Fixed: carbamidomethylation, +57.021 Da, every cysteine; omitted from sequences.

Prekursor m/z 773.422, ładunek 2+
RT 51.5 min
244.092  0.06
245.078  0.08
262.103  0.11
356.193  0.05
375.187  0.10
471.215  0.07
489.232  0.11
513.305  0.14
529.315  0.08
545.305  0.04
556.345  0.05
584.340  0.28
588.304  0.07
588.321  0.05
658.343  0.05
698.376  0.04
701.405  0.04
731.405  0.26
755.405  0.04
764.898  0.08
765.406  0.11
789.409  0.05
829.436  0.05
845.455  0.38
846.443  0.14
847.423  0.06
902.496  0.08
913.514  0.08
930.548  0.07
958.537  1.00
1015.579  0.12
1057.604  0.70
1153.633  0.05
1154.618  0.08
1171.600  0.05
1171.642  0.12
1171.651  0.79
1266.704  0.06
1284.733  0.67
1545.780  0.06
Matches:
- KGDVLAFNIVNIQD (prob. 99%)
Modified residues: none; Chemical formula: C69H112N18O22; Matched intensity: 84%; Stretches of unproven order: K1-L5, Q13-D14
Fragment matches:
* 958.537 = b9
* 1171.651 = b11
* 1057.604 = b10
* 1284.733 = b12
* 845.455 = b8
* 584.340 = b6
* 731.405 = b7
* 513.305 = b5
* 489.232 = y4
* 765.406 = precursor-NH3++ isotope
* 262.103 = y2
* 375.187 = y3
* 245.078 = y2-NH3
* 1154.618 = b11-NH3
* 529.315 = b10++
* 764.898 = precursor-NH3++
* 588.304 = y5
* 471.215 = y4-H2O
* 930.548 = a9
* 244.092 = y2-H2O
* 1266.704 = b12-H2O
* 1153.633 = b11-H2O
* 556.345 = a6
* 356.193 = internal NIQ
* 698.376 = b13-NH3++

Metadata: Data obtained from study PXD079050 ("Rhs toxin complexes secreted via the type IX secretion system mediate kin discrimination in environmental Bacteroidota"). Taxon: Chryseobacterium nematophagum. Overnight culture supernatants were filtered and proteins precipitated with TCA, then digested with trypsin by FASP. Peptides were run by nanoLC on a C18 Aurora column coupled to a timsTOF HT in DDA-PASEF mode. Recorded for this sample: material: culture supernatant (secreted proteins); genotype: wild type; time: overnight culture; extract: TCA precipitation. Proteolysis: trypsin. Measured on timsTOF HT.